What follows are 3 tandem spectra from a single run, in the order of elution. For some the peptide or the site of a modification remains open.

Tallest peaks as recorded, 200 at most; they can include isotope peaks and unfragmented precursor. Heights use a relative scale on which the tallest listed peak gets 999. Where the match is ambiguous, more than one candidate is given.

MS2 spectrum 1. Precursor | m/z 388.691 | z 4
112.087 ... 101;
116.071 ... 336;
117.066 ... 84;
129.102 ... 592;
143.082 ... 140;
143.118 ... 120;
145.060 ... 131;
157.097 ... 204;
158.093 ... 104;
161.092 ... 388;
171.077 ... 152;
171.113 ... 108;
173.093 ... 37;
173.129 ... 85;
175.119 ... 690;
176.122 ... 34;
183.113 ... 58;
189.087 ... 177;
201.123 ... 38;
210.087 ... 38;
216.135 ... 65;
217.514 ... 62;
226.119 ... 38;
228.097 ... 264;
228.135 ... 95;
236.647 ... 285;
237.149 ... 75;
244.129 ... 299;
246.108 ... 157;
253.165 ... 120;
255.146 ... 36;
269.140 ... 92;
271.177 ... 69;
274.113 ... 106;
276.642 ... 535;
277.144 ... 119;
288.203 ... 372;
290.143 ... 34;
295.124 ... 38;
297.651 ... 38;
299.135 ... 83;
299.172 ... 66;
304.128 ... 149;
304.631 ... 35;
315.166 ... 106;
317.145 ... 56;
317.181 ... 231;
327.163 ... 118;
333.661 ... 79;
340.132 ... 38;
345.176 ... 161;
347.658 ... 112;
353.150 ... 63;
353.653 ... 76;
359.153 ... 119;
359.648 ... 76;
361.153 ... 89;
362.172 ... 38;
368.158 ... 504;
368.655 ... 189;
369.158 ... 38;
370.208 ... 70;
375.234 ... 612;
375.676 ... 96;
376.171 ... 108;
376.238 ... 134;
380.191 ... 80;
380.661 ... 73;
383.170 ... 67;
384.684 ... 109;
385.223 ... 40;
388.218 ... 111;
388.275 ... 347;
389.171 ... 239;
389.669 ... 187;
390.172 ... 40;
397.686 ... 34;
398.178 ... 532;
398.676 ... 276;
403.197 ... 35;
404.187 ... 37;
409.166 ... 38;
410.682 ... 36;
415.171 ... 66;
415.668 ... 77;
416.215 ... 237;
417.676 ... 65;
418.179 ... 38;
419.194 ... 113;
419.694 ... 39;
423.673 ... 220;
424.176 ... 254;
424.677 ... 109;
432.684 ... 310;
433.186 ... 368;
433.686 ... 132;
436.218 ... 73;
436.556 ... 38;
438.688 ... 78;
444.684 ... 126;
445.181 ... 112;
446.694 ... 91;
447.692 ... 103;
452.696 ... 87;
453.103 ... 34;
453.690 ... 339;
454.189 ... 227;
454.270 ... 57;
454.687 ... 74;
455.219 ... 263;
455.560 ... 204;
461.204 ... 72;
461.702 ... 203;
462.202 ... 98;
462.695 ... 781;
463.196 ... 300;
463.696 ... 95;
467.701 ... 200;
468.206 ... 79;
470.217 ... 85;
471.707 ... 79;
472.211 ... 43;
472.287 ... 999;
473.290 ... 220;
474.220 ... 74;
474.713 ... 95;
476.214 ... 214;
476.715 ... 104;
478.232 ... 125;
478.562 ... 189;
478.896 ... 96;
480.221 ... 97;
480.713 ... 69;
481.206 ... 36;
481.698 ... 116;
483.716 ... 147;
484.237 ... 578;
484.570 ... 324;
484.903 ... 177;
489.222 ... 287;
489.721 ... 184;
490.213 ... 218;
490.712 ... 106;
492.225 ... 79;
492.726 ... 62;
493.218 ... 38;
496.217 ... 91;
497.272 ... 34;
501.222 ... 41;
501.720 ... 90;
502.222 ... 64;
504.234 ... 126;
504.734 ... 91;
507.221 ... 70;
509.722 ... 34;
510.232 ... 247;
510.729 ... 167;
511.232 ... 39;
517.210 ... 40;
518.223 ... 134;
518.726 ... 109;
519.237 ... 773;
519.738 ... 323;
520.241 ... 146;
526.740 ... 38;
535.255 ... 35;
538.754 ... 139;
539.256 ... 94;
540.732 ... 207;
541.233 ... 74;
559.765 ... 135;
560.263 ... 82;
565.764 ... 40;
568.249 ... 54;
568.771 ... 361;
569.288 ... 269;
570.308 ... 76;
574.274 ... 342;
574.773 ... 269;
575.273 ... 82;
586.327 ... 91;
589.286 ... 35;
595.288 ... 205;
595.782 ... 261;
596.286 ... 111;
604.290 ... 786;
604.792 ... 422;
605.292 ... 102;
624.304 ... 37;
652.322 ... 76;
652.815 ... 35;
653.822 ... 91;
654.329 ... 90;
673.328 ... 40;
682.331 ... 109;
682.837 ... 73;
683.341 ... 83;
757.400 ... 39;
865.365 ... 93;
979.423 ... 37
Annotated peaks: none made
Call: not identified

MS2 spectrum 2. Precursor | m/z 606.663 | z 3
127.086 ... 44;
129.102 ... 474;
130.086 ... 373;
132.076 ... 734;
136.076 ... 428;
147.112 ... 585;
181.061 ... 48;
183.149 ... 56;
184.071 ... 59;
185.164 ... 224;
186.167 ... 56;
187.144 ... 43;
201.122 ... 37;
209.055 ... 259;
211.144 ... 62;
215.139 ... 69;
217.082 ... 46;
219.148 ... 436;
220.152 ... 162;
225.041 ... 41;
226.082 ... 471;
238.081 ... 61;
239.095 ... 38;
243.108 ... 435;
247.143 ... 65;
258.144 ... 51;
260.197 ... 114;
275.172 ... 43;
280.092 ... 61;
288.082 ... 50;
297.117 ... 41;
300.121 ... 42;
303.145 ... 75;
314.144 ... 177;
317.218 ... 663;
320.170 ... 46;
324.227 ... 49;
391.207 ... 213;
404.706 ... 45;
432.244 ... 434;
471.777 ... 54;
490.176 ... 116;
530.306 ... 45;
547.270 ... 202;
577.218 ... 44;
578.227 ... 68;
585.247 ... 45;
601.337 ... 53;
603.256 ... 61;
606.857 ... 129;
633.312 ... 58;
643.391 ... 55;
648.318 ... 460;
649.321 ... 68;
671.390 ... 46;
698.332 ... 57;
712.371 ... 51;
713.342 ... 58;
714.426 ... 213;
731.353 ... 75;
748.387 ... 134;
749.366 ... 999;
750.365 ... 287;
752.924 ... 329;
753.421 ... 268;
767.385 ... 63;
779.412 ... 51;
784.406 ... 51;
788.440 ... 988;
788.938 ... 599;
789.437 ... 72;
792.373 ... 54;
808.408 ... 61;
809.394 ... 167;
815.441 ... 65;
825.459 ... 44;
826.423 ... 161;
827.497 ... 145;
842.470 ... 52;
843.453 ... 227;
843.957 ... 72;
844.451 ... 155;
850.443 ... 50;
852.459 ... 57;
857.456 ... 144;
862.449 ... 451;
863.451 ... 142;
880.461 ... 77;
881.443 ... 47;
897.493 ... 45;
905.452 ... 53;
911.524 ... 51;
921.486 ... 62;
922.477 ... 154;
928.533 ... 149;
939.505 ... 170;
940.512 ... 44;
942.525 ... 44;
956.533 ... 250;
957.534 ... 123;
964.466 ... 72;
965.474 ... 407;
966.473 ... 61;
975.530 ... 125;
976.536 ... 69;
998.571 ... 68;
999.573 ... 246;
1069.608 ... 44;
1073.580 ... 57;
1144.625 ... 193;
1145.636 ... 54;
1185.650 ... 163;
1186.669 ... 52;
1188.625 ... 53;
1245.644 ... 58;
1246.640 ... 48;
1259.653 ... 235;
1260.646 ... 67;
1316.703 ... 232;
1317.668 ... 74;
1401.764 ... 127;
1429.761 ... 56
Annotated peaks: none made
Call: not identified

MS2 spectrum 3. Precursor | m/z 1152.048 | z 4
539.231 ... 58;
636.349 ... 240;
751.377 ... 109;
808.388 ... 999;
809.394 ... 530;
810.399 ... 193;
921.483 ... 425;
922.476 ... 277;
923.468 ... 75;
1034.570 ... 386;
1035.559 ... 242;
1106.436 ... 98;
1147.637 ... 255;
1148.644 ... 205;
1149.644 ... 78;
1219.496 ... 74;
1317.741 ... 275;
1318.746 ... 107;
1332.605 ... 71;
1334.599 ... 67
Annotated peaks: none made
Call: no reliable match

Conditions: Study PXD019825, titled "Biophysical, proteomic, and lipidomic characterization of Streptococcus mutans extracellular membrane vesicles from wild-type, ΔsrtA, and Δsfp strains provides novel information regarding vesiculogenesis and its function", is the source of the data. The sample was obtained from Streptococcus mutans serotype C. Experimental condition: material: cytoplasmic membrane; medium: Terleckyj defined medium; genotype: srtA deletion. The protein sample was treated with trypsin for digestion. MS used: Q Exactive HF.